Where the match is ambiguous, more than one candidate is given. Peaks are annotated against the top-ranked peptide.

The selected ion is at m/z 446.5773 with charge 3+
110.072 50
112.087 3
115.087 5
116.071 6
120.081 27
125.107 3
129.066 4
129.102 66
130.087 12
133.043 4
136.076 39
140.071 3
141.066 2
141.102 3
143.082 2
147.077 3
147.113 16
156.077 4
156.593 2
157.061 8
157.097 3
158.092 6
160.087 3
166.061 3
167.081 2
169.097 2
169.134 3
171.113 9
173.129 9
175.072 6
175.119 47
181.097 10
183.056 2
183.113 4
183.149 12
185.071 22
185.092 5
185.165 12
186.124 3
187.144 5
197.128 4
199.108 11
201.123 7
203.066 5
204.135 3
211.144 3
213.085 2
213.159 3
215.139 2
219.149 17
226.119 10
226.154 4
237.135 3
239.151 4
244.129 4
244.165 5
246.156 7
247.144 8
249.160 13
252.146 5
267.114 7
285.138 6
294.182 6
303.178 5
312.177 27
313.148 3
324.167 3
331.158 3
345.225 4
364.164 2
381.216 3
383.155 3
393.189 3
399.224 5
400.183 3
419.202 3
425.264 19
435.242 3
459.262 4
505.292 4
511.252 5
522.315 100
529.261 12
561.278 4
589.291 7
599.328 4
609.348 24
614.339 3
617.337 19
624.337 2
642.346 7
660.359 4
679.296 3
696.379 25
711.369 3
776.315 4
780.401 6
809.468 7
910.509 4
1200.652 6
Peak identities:
mz,ion
175.12,y1
312.18,y2
156.59,y2++
425.26,y3
522.32,y4
609.35,y5
696.38,y6
809.47,y7
910.51,y8
203.07,b2
331.16,b3
529.26,b5
642.35,b6
158.09,y1-NH3
505.29,y4-NH3
617.34,y11-NH3++
313.15,b3-H2O
511.25,b5-H2O
624.34,b6-H2O
711.37,b7-H2O
175.07,a2
157.10,internal-SP-CO
167.08,internal-SP-H2O
171.11,internal-PT-CO
173.13,internal-LS-CO
181.10,internal-PT-H2O
183.11,internal-LS-H2O
183.15,internal-PI-CO
185.09,internal-SP
187.14,internal-TL-CO
197.13,internal-TL-H2O
199.11,internal-PT
201.12,internal-LS
211.14,internal-PI
215.14,internal-TL
226.15,internal-KP
244.13,internal-DK
399.22,internal-PTLS
110.07,immonium H
112.09,immonium R-NH3
Interpretation: SDKPTLSSPIHR [99%]
Molecular formula: C57H96N18O19; Monoisotopic mass: 1336.7099 Da; Backbone bonds with an ion: 10 of 11; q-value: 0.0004; Measured neutral mass: 1336.710 Da; Cleavage: one end was not made by the enzyme; Residues the ladder does not order: S1-D2

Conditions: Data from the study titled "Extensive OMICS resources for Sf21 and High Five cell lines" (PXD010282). Species listed for the study: Spodoptera frugiperda and Trichoplusia ni. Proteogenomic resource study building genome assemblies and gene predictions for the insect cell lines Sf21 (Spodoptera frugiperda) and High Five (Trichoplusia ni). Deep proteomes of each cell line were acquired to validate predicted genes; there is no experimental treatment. Recorded for this sample: strain: Sf21; material: cells; extract: tryptic peptides, high pH reversed-phase prefractionated; method: MaxQuant Andromeda peak list, HCD FTMS. Protease for the digest: trypsin. Processing: isotope clusters collapsed and converted to charge 1; other peaks left as measured.